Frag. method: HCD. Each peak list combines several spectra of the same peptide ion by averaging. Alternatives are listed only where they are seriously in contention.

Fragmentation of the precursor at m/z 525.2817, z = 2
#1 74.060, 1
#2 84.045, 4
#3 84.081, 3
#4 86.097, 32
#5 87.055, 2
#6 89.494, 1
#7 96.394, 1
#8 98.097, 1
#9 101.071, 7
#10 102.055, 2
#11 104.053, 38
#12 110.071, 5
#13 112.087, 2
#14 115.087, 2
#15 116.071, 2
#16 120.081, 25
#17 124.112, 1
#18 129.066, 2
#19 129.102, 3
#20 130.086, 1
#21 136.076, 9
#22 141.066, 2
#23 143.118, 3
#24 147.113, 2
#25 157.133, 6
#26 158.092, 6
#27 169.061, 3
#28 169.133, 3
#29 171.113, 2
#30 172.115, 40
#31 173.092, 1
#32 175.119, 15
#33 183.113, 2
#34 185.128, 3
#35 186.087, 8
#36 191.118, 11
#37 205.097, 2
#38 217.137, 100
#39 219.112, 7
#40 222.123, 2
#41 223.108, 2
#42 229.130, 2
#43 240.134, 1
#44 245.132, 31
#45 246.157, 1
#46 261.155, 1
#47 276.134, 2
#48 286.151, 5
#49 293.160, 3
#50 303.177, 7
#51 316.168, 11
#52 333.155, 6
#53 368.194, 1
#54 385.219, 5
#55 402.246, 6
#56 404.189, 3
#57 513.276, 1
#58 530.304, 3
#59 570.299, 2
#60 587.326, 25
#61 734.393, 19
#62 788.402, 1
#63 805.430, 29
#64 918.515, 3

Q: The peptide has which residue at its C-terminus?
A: Residue: arginine (R).

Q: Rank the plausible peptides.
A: MLAFGQVGAR, near certain, 99%

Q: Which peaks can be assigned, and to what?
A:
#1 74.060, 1 none
#2 84.045, 4 immonium Q-17
#3 84.081, 3 none
#4 86.097, 32 immonium L/I
#5 87.055, 2 none
#6 89.494, 1 none
#7 96.394, 1 none
#8 98.097, 1 none
#9 101.071, 7 immonium Q
#10 102.055, 2 none
#11 104.053, 38 immonium M
#12 110.071, 5 none
#13 112.087, 2 immonium R-17
#14 115.087, 2 none
#15 116.071, 2 none
#16 120.081, 25 immonium F
#17 124.112, 1 none
#18 129.066, 2 int. GA
#19 129.102, 3 none
#20 130.086, 1 none
#21 136.076, 9 none
#22 141.066, 2 none
#23 143.118, 3 none
#24 147.113, 2 none
#25 157.133, 6 int. LA-28
#26 158.092, 6 y_1-17
#27 169.061, 3 none
#28 169.133, 3 none
#29 171.113, 2 none
#30 172.115, 40 none
#31 173.092, 1 none
#32 175.119, 15 y_1
#33 183.113, 2 none
#34 185.128, 3 int. LA
#35 186.087, 8 int. GQ
#36 191.118, 11 int. AF-28
#37 205.097, 2 int. FG
#38 217.137, 100 a_2
#39 219.112, 7 int. AF
#40 222.123, 2 none
#41 223.108, 2 none
#42 229.130, 2 y_2-17
#43 240.134, 1 none
#44 245.132, 31 b_2
#45 246.157, 1 y_2
#46 261.155, 1 none
#47 276.134, 2 int. AFG
#48 286.151, 5 y_3-17
#49 293.160, 3 none
#50 303.177, 7 y_3
#51 316.168, 11 b_3
#52 333.155, 6 int. FGQ
#53 368.194, 1 none
#54 385.219, 5 y_4-17
#55 402.246, 6 y_4
#56 404.189, 3 int. AFGQ
#57 513.276, 1 y_5-17
#58 530.304, 3 y_5
#59 570.299, 2 y_6-17
#60 587.326, 25 y_6
#61 734.393, 19 y_7
#62 788.402, 1 y_8-17
#63 805.430, 29 y_8
#64 918.515, 3 y_9